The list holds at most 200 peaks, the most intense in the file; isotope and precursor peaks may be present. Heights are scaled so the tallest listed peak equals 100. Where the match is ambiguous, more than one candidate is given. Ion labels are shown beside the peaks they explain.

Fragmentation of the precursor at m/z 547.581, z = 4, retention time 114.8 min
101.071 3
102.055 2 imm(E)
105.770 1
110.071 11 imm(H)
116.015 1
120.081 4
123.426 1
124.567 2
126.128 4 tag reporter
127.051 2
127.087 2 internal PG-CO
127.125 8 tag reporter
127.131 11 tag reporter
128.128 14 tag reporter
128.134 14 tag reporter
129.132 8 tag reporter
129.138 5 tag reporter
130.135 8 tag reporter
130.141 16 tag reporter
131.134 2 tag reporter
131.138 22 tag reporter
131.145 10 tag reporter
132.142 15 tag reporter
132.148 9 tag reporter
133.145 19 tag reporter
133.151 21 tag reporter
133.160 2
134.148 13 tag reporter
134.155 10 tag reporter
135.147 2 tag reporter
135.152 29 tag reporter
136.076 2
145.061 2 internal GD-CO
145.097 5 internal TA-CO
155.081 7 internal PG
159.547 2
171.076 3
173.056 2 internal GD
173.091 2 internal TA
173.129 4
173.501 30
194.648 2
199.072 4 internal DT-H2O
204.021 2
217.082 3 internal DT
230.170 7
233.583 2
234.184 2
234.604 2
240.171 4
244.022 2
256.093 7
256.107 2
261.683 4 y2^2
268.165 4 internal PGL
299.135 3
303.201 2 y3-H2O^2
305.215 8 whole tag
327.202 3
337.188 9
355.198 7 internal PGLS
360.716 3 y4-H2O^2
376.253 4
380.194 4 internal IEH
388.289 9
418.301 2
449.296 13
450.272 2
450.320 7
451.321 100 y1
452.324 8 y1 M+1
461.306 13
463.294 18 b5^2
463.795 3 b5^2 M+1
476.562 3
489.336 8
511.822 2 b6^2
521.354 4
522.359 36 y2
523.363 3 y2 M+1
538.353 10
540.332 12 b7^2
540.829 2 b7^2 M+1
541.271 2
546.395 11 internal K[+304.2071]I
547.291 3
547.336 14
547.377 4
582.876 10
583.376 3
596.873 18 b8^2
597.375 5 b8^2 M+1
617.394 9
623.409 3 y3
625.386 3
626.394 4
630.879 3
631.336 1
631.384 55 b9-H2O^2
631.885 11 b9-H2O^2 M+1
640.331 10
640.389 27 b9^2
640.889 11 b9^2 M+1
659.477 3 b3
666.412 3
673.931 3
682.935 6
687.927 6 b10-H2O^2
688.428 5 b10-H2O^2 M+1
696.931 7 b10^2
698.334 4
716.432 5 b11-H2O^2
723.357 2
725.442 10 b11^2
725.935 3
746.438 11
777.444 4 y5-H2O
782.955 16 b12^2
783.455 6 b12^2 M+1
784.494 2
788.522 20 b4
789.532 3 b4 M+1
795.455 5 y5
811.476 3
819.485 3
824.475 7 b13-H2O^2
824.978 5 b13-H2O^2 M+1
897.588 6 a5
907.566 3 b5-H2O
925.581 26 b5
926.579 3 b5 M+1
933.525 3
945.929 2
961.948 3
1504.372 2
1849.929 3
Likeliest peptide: IK[+304.2071]IEHPGLSIGDTAK[+304.2071]
Conf.: 99%
Also possible: nothing close
Mods: a TMTpro tag on K2 and a TMTpro tag on K15; Calculated monoisotopic mass: 2186.2920 Da; Share of listed intensity explained: 72%; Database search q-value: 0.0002; Neutral mass: 2186.295 Da; Order taken from the database: I1-I3

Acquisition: The sample originates from Mus musculus. Cleaved with trypsin. Precursors were fragmented using HCD; instrument: Orbitrap Fusion.